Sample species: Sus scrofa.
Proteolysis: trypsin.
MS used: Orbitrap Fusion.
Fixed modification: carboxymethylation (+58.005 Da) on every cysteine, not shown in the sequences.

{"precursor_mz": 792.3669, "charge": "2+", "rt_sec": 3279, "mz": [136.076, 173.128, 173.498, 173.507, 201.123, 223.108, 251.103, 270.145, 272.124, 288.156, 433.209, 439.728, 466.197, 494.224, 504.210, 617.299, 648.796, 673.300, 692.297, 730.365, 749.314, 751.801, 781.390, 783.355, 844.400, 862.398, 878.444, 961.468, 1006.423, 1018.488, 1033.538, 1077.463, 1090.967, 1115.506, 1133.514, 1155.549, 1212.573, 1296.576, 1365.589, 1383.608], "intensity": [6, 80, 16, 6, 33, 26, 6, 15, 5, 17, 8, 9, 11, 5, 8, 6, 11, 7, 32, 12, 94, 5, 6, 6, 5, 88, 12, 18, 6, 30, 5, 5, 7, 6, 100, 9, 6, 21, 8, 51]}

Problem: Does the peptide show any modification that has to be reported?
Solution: Yes, report deamidation on N5.

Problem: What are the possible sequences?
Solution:
#1 TVSYN(+0.98)GVLGPECGTK - 0.99

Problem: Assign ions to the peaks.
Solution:
  136.08 immonium Y
  173.13 a2
  201.12 b2
  223.11 internal SY-28
  251.10 internal SY
  270.15 b3-18
  272.12 internal N(+0.98)GV
  288.16 b3
  433.21 b4-18
  466.20 y4
  648.80 y12^2+
  692.30 y6
  749.31 y7
  783.36 precursor-18^2+
  862.40 y8
  961.47 y9
  1018.49 y10
  1115.51 y11-18
  1133.51 y11
  1296.58 y12
  1365.59 y13-18
  1383.61 y13

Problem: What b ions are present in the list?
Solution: b2 and b3.

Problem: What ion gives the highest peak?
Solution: What appears at m/z 1133.514 is y11, namely the last 11 residues (NGVLGPECGTK), charge 1+.